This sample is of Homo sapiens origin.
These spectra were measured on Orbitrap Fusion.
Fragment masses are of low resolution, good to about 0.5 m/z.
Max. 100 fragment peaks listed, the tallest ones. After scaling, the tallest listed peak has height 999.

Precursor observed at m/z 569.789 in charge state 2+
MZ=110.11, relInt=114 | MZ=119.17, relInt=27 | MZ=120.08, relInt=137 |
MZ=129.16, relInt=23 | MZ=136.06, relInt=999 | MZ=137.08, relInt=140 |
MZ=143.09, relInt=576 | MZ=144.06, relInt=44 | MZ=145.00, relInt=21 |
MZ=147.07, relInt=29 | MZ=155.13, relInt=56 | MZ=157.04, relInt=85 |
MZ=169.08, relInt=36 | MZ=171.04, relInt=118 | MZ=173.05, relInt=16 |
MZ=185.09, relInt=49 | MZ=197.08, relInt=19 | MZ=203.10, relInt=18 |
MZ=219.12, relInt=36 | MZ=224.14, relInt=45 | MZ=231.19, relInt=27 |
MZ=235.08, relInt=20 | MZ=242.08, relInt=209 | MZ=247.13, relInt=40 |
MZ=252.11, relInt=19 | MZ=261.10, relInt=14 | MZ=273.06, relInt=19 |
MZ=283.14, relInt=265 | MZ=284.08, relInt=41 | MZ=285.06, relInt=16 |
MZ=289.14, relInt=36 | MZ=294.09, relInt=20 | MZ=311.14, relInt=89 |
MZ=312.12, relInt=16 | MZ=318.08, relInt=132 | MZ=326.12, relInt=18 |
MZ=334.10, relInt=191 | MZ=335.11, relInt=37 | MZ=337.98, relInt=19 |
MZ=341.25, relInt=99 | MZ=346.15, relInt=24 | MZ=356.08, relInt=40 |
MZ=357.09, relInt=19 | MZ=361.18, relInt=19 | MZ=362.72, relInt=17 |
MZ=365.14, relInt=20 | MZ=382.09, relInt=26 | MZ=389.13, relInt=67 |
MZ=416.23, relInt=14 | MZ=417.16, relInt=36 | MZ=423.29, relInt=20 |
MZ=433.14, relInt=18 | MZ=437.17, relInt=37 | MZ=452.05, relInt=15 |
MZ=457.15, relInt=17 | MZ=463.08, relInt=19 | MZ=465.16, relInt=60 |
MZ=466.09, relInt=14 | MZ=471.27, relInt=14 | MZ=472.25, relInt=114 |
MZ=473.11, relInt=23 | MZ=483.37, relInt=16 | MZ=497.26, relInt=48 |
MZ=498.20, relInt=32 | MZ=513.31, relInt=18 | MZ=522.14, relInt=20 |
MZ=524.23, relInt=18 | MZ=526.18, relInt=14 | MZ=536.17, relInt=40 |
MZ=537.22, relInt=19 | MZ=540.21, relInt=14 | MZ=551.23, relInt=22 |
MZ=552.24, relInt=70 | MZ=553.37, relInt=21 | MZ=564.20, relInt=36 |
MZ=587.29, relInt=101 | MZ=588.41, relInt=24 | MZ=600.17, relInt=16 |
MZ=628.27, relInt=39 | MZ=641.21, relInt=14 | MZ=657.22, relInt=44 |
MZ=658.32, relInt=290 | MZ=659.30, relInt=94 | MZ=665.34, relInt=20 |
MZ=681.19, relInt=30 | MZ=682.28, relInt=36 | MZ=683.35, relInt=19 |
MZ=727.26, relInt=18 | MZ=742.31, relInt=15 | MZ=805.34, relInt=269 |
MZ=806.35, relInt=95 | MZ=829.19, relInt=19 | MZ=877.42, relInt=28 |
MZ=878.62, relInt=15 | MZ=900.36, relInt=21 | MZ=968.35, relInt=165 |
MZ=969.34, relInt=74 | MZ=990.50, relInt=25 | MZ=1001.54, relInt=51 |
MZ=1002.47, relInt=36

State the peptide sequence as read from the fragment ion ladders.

Precursor m/z = 569.789, charge = 2+, neutral mass = 1137.563 Da.

y ladder, starting at 19.018 for water plus a proton, read from the C-terminus:
y(n) 155.13: +136.11 = a gap that this step does not resolve
y(n) 242.08: +86.95 = S
y(n) 341.25: +99.17 = V
y(n) 472.25: +131.00 = M
y(n) 587.29: +115.04 = D
y(n) 658.32: +71.03 = A
y(n) 805.34: +147.02 = F
y(n) 968.35: +163.01 = Y
The gap from the last y ion to the whole peptide (MH+) is 170.22, which corresponds to possibly A + V, or G + L/I (order not shown)

b series, read from the N-terminus, starting from a proton (1.007):
b2 171.04: +170.03 = possibly A + V, or G + L/I (order not shown)
b3 334.10: +163.06 = Y
b5 552.24: +218.14 = possibly A + F, or A + M(+15.99), or M + S (order not shown)

Result: <gap 170.03>YFADMVS<gap 136.11>, incomplete where a mass is shown.

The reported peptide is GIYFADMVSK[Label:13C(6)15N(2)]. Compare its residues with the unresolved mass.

The gap of 170.03 is GI, calculated 170.106.
The gap of 136.11 is K[Label:13C(6)15N(2)], calculated 136.109.
Total: 1137.562 Da calculated, 1137.563 Da from the precursor.

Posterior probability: 99%
Peak identities:
- Imm-F, 120.08
- Imm-Y, 136.06
- a2, 143.09
- y1, 155.13
- b2, 171.04
- y2-H2O, 224.14
- y2, 242.08
- y5++, 294.09
- b3, 334.10
- y3, 341.25
- y4, 472.25
- y4 isotope, 473.11
- b5, 552.24
- b5 isotope, 553.37
- y5, 587.29
- y5 isotope, 588.41
- y6, 658.32
- y6 isotope, 659.30
- y7, 805.34
- y7 isotope, 806.35
- y8, 968.35
- y8 isotope, 969.34